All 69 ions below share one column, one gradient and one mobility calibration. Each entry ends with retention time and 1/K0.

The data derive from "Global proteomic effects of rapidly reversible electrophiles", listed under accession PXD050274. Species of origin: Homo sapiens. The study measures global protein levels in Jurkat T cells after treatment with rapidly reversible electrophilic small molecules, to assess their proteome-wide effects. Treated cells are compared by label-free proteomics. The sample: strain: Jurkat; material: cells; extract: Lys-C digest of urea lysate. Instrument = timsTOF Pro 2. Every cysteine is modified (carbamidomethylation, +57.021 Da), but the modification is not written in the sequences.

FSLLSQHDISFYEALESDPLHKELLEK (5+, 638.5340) RT 43.3 min; 1/K0 = 0.921
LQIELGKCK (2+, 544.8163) RT 24.7 min; 1/K0 = 0.918
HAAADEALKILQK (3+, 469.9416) RT 27.7 min; 1/K0 = 0.818
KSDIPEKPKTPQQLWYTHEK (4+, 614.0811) RT 23.6 min; 1/K0 = 0.901
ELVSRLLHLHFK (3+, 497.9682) RT 33.6 min; 1/K0 = 0.780
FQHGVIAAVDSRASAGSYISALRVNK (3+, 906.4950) RT 32.2 min; 1/K0 = 1.156
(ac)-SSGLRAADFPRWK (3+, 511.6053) RT 31.8 min; 1/K0 = 0.807
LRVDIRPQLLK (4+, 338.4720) RT 29.9 min; 1/K0 = 0.723
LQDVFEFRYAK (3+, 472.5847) RT 33.3 min; 1/K0 = 0.785
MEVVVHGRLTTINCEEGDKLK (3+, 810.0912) RT 25.8 min; 1/K0 = 1.028
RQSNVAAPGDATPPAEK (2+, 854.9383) RT 17.8 min; 1/K0 = 1.054
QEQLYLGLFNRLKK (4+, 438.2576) RT 35.6 min; 1/K0 = 0.720
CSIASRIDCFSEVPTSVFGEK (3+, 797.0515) RT 39.3 min; 1/K0 = 1.031
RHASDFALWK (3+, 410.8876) RT 26.9 min; 1/K0 = 0.761
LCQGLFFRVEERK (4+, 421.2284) RT 29.9 min; 1/K0 = 0.712
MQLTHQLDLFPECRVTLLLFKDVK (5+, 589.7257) RT 44.0 min; 1/K0 = 0.863
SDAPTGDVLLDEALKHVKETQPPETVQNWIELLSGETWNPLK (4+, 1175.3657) RT 55.3 min; 1/K0 = 1.120
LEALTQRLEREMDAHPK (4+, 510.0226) RT 28.4 min; 1/K0 = 0.752
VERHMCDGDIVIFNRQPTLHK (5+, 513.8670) RT 26.7 min; 1/K0 = 0.824
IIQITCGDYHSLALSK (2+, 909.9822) RT 32.5 min; 1/K0 = 1.164
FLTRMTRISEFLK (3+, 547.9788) RT 33.5 min; 1/K0 = 0.858
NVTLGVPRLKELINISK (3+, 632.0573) RT 37.3 min; 1/K0 = 0.888
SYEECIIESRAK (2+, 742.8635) RT 24.2 min; 1/K0 = 1.041
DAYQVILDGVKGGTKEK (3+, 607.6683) RT 31.9 min; 1/K0 = 0.884
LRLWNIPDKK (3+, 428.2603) RT 28.2 min; 1/K0 = 0.739
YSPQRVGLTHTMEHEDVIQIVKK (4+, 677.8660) RT 27.2 min; 1/K0 = 0.939
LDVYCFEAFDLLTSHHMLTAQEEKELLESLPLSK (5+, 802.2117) RT 50.4 min; 1/K0 = 1.031
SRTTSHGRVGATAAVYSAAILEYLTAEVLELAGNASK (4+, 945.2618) RT 56.7 min; 1/K0 = 1.104
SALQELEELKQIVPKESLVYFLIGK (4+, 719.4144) RT 52.4 min; 1/K0 = 0.947
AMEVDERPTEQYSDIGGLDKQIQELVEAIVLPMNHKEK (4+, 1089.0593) RT 52.9 min; 1/K0 = 1.242
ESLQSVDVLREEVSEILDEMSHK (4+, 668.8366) RT 52.5 min; 1/K0 = 0.903
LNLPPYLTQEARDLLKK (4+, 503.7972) RT 40.8 min; 1/K0 = 0.773
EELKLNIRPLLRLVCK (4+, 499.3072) RT 39.1 min; 1/K0 = 0.797
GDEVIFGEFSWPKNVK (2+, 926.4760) RT 40.4 min; 1/K0 = 1.203
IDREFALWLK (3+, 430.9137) RT 37.7 min; 1/K0 = 0.748
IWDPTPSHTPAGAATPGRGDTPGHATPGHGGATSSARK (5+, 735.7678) RT 20.4 min; 1/K0 = 0.980
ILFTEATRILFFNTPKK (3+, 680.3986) RT 42.1 min; 1/K0 = 0.922
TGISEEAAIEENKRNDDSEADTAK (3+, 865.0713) RT 21.5 min; 1/K0 = 1.035
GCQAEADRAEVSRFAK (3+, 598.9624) RT 21.1 min; 1/K0 = 0.895
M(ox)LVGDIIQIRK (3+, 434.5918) RT 31.3 min; 1/K0 = 0.736
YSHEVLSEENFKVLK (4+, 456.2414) RT 28.7 min; 1/K0 = 0.790
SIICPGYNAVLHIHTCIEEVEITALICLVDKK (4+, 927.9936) RT 52.3 min; 1/K0 = 1.111
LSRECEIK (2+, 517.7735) RT 15.0 min; 1/K0 = 0.863
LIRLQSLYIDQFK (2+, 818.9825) RT 38.4 min; 1/K0 = 1.109
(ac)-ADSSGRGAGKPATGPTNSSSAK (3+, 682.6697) RT 14.1 min; 1/K0 = 0.888
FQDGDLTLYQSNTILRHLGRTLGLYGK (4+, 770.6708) RT 44.1 min; 1/K0 = 0.997
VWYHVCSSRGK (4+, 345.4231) RT 19.5 min; 1/K0 = 0.705
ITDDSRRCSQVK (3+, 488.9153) RT 11.8 min; 1/K0 = 0.749
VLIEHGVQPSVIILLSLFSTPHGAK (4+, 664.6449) RT 50.8 min; 1/K0 = 0.959
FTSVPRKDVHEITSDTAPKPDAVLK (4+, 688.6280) RT 25.6 min; 1/K0 = 0.997
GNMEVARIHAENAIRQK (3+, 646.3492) RT 21.8 min; 1/K0 = 0.925
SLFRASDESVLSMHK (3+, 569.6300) RT 29.0 min; 1/K0 = 0.878
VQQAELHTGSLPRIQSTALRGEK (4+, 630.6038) RT 26.3 min; 1/K0 = 0.918
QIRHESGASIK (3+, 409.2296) RT 12.0 min; 1/K0 = 0.717
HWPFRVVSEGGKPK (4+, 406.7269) RT 23.7 min; 1/K0 = 0.784
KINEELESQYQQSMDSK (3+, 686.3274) RT 25.5 min; 1/K0 = 0.886
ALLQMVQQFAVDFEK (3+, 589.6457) RT 53.9 min; 1/K0 = 0.846
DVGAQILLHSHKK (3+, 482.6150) RT 22.3 min; 1/K0 = 0.773
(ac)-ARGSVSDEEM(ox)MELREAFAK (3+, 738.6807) RT 37.3 min; 1/K0 = 0.962
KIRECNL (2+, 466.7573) RT 16.3 min; 1/K0 = 0.792
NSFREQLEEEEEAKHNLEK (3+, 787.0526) RT 25.1 min; 1/K0 = 1.009
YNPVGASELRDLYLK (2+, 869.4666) RT 35.0 min; 1/K0 = 1.168
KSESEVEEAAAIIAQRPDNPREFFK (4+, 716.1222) RT 36.1 min; 1/K0 = 0.965
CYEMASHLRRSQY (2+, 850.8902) RT 21.4 min; 1/K0 = 1.107
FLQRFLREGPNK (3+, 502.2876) RT 25.9 min; 1/K0 = 0.782
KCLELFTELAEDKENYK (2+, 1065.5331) RT 33.7 min; 1/K0 = 1.206
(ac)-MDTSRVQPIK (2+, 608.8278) RT 26.3 min; 1/K0 = 0.933
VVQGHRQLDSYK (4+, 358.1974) RT 15.5 min; 1/K0 = 0.723
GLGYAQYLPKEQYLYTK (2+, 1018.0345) RT 35.2 min; 1/K0 = 1.239